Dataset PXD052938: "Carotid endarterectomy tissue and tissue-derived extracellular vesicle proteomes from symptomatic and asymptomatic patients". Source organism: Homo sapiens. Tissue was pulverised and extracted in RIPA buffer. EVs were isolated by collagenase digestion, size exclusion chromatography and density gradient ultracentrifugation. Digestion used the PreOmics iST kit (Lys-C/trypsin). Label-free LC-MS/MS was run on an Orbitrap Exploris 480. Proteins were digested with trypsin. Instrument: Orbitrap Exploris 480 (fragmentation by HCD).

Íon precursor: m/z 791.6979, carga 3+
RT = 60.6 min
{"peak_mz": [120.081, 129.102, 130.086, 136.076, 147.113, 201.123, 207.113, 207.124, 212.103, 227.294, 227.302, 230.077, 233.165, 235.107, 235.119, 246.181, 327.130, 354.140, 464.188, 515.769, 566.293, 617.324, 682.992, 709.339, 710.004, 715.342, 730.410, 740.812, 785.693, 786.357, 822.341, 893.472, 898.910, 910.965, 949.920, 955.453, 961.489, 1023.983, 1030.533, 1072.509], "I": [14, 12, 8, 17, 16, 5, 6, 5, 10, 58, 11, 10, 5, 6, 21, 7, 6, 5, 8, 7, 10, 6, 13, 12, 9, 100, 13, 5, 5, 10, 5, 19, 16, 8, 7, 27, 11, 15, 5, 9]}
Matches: no reliable match